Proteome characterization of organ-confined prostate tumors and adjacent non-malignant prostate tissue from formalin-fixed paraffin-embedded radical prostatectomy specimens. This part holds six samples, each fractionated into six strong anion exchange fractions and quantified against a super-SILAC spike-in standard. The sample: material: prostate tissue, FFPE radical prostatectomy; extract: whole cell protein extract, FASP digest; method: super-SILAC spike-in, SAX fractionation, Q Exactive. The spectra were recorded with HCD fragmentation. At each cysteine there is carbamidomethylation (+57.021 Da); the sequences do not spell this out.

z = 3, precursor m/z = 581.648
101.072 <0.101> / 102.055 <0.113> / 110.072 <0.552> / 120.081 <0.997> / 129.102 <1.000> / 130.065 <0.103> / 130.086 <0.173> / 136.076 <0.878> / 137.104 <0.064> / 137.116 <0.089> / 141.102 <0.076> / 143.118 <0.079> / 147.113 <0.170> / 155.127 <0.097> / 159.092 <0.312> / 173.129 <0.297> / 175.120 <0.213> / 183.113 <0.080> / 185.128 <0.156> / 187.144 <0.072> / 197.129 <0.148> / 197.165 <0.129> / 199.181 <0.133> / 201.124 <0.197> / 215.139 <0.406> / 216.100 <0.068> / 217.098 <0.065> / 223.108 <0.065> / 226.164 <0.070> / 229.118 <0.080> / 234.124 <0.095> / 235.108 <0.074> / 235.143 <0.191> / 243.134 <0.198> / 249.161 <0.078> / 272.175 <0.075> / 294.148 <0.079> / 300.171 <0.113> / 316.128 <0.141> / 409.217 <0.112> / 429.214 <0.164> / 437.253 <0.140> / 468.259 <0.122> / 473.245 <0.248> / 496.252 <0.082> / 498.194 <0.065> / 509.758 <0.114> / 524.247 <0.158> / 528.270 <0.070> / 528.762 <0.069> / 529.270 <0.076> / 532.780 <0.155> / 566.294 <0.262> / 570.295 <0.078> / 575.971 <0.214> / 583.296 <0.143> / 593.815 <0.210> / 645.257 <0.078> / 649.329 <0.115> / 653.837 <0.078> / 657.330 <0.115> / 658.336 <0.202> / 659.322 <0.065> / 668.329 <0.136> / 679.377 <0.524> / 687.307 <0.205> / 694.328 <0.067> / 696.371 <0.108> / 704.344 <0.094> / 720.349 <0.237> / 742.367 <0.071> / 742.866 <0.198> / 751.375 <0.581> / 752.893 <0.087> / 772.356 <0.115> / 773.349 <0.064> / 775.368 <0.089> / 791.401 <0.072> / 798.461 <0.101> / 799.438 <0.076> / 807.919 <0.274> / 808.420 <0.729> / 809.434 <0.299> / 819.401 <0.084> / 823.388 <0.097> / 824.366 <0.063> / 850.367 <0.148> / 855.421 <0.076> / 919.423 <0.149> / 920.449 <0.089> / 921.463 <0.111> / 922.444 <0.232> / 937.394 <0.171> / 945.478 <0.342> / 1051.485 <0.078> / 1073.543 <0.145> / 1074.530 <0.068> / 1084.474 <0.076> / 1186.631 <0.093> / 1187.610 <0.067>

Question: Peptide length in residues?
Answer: Residue count: 13.

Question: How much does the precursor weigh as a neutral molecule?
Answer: Applying (m/z − 1.00728) × 3 yields 1741.922 Da.

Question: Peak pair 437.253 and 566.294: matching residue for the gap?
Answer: The distance between the peaks is 129.041, which fits the residue mass of glutamate (E), 129.043.

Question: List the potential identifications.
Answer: KLWELQHEIEVYR - high

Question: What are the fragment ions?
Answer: 175.120 (y1), 437.253 (y3), 566.294 (y4), 679.377 (y5), 808.420 (y6), 945.478 (y7), 473.245 (y7(2+)), 1073.543 (y8), 1186.631 (y9), 593.815 (y9(2+)), 658.336 (y10(2+)), 751.375 (y11(2+)), 807.919 (y12(2+)), 468.259 (b7(2+)), 532.780 (b8(2+)), 653.837 (b10(2+)), 791.401 (y6-17), 528.270 (y8-18(2+)), 528.762 (y8-17(2+)), 649.329 (y10-18(2+)), 742.367 (y11-18(2+)), 742.866 (y11-17(2+)), 575.971 (precursor-17(3+)), 201.124 (int. EV-28), 215.139 (int. EL-28), 229.118 (int. EV), 243.134 (int. EL), 272.175 (int. LW-28), 300.171 (int. LW), 316.128 (int. WE), 429.214 (int. LWE), 101.072 (Imm-Q), 102.055 (Imm-E), 110.072 (Imm-H), 136.076 (Imm-Y), 159.092 (Imm-W)